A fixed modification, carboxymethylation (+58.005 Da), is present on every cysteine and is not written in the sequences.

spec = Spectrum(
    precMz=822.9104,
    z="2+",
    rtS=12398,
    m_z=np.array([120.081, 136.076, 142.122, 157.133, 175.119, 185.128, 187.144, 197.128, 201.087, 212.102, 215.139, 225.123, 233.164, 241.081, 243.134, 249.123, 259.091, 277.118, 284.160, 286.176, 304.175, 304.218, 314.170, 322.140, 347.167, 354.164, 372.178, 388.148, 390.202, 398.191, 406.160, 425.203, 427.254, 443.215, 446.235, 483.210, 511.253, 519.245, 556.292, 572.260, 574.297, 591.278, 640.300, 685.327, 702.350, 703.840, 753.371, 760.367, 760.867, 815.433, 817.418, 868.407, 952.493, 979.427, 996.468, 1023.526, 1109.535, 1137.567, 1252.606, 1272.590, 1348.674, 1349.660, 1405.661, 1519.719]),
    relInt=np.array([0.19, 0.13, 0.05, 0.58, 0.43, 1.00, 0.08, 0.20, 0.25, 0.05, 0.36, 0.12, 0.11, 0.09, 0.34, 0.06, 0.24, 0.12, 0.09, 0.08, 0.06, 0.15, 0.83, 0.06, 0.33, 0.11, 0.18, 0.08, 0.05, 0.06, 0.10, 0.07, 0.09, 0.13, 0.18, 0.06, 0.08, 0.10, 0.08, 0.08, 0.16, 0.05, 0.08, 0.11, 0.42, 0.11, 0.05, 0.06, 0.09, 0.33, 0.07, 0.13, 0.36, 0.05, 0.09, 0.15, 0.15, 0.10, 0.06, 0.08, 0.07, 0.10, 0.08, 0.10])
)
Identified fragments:
511.253,y4
640.300,y5 +E
753.371,y6 +I
868.407,y7 +D
996.468,y8 +Q
1109.535,y9 +L
1272.590,y10 +Y
215.139,b2 +IT
979.427,y8-17
197.128,b2-18
284.160,b3-18
187.144,a2
136.076,immonium Y
Sequence: ITSAYLQDIENSYK (90%)
Monoisotopic mass: 1643.8043 Da
Precursor mass error: +1.2 ppm
Matched intensity: 15%
Taxon: Callithrix jacchus
Order not shown by the fragments: I1-T2, S3-A4, N11-K14

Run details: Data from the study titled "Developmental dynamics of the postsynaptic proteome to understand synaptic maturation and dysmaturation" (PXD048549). Species in the dataset: Callithrix jacchus and Mus musculus. Digestion: trypsin. The peptide ions were fragmented by HCD; the mass spectrometer was Q Exactive HF-X.